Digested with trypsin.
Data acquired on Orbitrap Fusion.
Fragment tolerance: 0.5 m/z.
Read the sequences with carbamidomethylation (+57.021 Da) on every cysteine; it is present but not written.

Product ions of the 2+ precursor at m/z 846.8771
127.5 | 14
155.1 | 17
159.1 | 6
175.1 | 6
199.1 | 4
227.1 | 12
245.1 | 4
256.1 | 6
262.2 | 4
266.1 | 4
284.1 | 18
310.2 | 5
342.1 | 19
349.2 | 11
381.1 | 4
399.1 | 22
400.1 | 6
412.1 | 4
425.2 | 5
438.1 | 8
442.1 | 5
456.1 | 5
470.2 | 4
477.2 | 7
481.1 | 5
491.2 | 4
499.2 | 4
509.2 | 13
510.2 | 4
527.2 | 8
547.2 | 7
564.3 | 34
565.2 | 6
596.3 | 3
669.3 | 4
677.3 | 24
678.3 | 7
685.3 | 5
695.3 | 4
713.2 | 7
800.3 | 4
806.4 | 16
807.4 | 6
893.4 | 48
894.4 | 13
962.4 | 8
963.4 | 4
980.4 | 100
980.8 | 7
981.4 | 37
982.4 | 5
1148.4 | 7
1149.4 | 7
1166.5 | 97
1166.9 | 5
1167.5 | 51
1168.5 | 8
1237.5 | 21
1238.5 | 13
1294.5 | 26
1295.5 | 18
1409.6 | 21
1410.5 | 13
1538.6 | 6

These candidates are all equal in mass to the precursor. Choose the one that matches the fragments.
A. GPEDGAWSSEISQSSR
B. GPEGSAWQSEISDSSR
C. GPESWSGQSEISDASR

A, which is GPEDGAWSSEISQSSR. Matched b and y ions: 22 for A, 10 for B and 6 for C.

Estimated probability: 0.99
Fragment annotation:
* 175.1 = y1+
* 262.2 = y2+
* 349.2 = y3+
* 477.2 = y4+
* 564.3 = y5+
* 677.3 = y6+
* 806.4 = y7+
* 893.4 = y8+
* 980.4 = y9+
* 1166.5 = y10+
* 1237.5 = y11+
* 1294.5 = y12+
* 1409.6 = y13+
* 1538.6 = y14+
* 155.1 = b2+
* 284.1 = b3+
* 399.1 = b4+
* 456.1 = b5+
* 527.2 = b6+
* 713.2 = b7+
* 800.3 = b8+
* 245.1 = y2-NH3+
* 547.2 = y5-NH3+
* 962.4 = y9-H2O+
* 1148.4 = y10-H2O+
* 1149.4 = y10-NH3+
* 266.1 = b3-H2O+
* 381.1 = b4-H2O+
* 438.1 = b5-H2O+
* 509.2 = b6-H2O+
* 695.3 = b7-H2O+
* 256.1 = a3+
* 499.2 = a6+
* 685.3 = a7+
* 159.1 = imm. W
* 400.1 = b4+ isotope
* 565.2 = y5+ isotope
* 678.3 = y6+ isotope
* 807.4 = y7+ isotope
* 894.4 = y8+ isotope
* 1238.5 = y11+ isotope
* 1295.5 = y12+ isotope
* 1410.5 = y13+ isotope